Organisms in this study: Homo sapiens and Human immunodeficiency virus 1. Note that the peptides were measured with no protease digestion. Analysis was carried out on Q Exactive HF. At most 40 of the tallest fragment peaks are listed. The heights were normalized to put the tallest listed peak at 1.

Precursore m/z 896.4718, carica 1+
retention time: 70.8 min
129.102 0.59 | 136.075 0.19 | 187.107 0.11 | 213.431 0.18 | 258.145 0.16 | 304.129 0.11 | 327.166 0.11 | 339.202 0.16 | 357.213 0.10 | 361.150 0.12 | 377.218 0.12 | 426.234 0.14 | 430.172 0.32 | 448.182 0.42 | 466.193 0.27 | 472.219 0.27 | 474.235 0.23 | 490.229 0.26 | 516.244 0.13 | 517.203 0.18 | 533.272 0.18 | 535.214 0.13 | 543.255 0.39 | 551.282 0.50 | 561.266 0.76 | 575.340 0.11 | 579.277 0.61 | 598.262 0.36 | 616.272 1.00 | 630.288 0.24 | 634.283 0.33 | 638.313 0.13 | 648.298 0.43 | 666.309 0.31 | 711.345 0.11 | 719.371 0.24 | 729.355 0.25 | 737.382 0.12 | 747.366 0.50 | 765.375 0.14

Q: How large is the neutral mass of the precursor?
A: M = (m/z − 1.00728) × 1 = 895.465 Da.

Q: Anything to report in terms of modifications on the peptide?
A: No modifications to list.

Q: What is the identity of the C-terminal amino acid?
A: L/I (leucine or isoleucine).

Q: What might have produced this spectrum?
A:
  SSFSGISVL (near certain, 99%)

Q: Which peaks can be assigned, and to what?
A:
258.145  int. SGI
357.213  int. GISV
448.182  b5-H2O
466.193  b5
551.282  a6
561.266  b6-H2O
575.340  y6
579.277  b6
638.313  a7
648.298  b7-H2O
666.309  b7
737.382  a8
747.366  b8-H2O
765.375  b8

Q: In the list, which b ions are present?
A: b5, b6, b7 and b8.

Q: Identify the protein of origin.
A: R3H domain-containing protein 1 (R3HDM1, Q15032, Homo sapiens), residues 380 to 388.

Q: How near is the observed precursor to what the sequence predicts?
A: From the calculated m/z, 896.4724, an error of -0.6 ppm follows.

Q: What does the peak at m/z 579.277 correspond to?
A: mz=579.277; ion=b6; description=the first 6 residues (SSFSGI), charge 1+